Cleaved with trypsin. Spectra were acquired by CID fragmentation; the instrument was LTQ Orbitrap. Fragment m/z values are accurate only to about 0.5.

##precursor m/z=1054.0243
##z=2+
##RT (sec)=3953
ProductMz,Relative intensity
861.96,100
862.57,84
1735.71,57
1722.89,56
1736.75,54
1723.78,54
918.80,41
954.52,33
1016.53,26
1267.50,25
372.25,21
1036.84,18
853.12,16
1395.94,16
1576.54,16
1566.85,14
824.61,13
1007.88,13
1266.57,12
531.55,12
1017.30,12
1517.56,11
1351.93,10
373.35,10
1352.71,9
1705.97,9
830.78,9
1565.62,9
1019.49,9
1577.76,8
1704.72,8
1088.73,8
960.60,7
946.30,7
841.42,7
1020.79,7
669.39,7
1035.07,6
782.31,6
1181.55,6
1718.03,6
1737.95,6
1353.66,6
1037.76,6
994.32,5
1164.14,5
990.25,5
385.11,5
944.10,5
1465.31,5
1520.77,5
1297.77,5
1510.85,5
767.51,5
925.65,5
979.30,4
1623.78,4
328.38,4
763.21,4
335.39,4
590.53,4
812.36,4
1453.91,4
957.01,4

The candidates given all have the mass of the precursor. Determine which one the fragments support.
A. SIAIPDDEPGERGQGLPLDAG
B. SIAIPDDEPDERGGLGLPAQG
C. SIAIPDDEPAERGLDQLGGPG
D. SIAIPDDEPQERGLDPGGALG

SIAIPDDEPDERGGLGLPAQG, option B.

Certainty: 99%
Annotation: y4 (372.25), b8 (841.42), y17-18(2+) (853.12), y17(2+) (861.96), y18(2+) (918.80), y10 (925.65), b20(2+) (1016.53), y13 (1266.57), y14 or b13 (1395.94), y15 (1510.85), b15 (1565.62), y17-18 (1704.72), y17-17 (1705.97), b17-18 (1718.03), y17 (1722.89), y17 M+1 (1723.78), b17 (1735.71), b17 M+1 (1736.75)